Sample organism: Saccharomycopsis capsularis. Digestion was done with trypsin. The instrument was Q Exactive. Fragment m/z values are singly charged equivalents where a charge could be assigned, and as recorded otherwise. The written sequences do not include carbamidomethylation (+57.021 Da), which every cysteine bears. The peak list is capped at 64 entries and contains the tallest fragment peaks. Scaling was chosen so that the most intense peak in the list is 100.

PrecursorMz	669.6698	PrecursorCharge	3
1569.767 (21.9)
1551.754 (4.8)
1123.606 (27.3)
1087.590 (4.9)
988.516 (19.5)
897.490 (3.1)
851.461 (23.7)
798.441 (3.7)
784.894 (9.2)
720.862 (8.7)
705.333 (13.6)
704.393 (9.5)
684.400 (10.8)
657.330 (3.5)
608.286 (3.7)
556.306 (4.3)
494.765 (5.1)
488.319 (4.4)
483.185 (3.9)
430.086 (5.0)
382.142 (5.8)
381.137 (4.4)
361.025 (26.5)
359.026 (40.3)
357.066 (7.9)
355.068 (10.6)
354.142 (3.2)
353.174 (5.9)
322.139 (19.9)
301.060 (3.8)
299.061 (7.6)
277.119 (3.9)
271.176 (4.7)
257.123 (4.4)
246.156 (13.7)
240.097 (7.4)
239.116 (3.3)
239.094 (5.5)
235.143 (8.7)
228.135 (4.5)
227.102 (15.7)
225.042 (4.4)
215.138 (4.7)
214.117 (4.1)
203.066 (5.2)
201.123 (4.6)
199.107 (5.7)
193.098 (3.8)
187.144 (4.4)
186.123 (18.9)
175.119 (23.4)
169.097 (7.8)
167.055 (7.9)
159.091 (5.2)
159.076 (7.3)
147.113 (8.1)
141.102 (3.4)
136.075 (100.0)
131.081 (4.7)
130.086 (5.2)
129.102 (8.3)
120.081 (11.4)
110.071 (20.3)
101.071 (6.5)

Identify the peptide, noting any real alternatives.
TGYVQQQDVHFSELTVR (prob. 0.99)

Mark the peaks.
- imm Q, 101.07
- imm H, 110.07
- imm F, 120.08
- a2, 131.08
- imm Y, 136.08
- b2, 159.08
- y1, 175.12
- internal-LT-CO, 187.14
- internal-TV, 201.12
- internal-LT, 215.14
- internal-VQ, 228.14
- internal-QQ, 257.12
- b3, 322.14
- y4, 488.32
- y8++, 494.77
- y11-NH3++, 657.33
- y6, 704.39
- y12-H2O++, 720.86
- y13-H2O++, 784.89
- y7, 851.46
- y8, 988.52
- y9, 1087.59
- y13-NH3, 1569.77

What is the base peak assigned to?
The ion imm Y accounts for m/z 136.075: the immonium ion of tyrosine.

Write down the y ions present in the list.
y1, y4, y6, y7, y8 and y9.

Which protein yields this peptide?
ABC transporter domain-containing protein (DASC09_008420, A0AAV5QFT4, Saccharomycopsis crataegensis), residues 926 to 942; the same sequence is also encoded elsewhere (other genes: 3).